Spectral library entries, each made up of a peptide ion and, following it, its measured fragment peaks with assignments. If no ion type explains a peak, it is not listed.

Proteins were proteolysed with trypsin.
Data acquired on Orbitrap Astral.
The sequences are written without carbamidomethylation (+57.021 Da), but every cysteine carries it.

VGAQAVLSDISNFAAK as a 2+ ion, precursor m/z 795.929
120.081/28 imm F
129.066/19 int GA
129.102/23 a2
143.118/20 int AV-CO
147.113/14 y1
157.097/42 b2
171.112/23 int AV
200.103/43 int AQ
218.150/17 y2
228.134/21 b3
257.124/37 int GAQ
271.139/27 int AQA
271.176/14 y3-H2O
272.162/15 y3-NH3
289.187/19 y3
299.171/43 int QAV
328.161/37 int GAQA
328.198/17 a4
339.166/29 b4-NH3
356.193/26 b4
399.234/33 a5
410.206/32 b5-NH3
427.230/100 b5
436.255/18 y4
526.297/15 b6
637.331/27 y6
750.414/31 y7
865.440/34 y8
952.471/93 y9
1065.557/95 y10
1164.624/47 y11
1235.664/37 y12
Confidence: 99%

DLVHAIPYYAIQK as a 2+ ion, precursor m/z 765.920
110.071/38 imm H
129.102/60 y1-H2O
130.086/34 y1-NH3
136.076/30 imm Y
147.113/47 y1
322.187/29 int HAI
465.245/41 b4
536.282/100 b5
602.328/69 y10^2+
649.365/64 b6
882.472/73 y7
995.553/38 y8
1066.595/73 y9
1143.584/42 b10
Confidence: 99%

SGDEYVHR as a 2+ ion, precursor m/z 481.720
145.060/78 b2
175.119/100 y1
260.087/61 b3
312.177/52 y2
411.246/65 y3
438.203/54 y7^2+
574.307/87 y4
Confidence: 99%